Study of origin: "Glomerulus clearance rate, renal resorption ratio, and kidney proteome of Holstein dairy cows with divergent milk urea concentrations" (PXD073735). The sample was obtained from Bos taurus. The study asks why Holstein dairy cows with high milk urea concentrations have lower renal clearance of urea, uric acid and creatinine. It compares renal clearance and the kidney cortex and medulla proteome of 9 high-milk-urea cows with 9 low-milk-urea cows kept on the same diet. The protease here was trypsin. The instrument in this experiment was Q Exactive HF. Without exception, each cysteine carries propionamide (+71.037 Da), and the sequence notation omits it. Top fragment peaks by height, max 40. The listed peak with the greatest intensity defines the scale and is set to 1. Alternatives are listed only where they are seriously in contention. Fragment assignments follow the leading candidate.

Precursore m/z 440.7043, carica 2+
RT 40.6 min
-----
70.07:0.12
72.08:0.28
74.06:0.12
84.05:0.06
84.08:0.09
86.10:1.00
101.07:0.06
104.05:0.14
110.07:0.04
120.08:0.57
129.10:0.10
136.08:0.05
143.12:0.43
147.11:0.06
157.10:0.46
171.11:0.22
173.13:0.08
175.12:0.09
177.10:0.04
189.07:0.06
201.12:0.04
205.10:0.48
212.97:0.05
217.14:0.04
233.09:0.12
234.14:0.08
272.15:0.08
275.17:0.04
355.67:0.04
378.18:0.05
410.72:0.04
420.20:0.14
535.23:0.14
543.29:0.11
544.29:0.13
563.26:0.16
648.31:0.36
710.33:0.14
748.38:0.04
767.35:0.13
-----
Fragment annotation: 175.12 = y1 +R; 420.20 = y3 +NM; 535.23 = y4 +D; 648.31 = y5 +L; 233.09 = b2 +TM; 74.06 = a1; 205.10 = a2; 86.10 = immonium L/I; 104.05 = immonium M
Rank 1: TMLDNMR
ID confidence: 95%
Formula: C34H61N11O12S2
Calculated mass: 879.3943 Da
Precursor mass error: -0.2 ppm
Bonds covered: 4 of 6
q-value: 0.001